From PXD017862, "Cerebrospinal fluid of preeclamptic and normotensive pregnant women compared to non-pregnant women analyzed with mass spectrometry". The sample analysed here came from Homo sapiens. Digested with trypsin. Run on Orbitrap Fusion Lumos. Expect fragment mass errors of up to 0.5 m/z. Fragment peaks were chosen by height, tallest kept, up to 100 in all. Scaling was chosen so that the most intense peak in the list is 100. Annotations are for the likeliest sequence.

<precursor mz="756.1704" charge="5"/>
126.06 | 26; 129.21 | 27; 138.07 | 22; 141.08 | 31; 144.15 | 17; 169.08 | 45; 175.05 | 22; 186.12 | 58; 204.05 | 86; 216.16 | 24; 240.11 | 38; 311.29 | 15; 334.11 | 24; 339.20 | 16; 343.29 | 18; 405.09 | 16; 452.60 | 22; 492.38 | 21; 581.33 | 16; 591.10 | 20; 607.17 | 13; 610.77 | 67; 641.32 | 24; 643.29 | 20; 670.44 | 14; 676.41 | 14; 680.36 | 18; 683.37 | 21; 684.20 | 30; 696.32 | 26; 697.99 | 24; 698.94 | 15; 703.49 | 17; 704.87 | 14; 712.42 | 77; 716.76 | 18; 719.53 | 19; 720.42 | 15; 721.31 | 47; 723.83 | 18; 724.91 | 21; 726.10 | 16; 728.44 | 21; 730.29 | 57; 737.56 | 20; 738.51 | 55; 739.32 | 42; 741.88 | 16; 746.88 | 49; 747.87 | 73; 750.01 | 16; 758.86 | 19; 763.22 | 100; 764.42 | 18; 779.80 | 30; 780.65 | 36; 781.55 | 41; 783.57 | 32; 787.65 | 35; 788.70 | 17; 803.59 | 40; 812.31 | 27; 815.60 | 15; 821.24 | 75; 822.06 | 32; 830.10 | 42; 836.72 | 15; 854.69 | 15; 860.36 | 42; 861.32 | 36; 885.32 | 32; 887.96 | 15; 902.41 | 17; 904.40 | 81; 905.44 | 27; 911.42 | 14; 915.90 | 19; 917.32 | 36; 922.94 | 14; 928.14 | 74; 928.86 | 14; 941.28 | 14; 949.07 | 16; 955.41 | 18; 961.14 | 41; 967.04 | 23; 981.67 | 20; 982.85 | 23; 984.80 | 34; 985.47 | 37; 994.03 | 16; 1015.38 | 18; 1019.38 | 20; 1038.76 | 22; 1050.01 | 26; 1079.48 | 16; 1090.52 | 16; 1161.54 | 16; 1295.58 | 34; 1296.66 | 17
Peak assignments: 204.05 = y2 +GK, 216.16 = y5++ +VGA, 643.29 = y7 +PD, 719.53 = y15++, 1079.48 = b9, 984.80 = b18++, 186.12 = y2-H2O, 311.29 = b2 or b4++
Top candidate: FYFYAQTSAGSGSQITEEAVTTVDEAGILPPDVGAGK (prob. 90%)
PTMs: none; Elemental formula: C168H254N40O59; Error: +1.4 ppm; Intensity explained: 9%; Protein: Neuronal cell adhesion molecule (NRCAM, Q92823); Measured neutral mass: 3775.816 Da; Order not fixed by the main ion series: F1-A9, G10-E18, A19-T22, V23-P30, P31-D32, V33-A35, G36-K37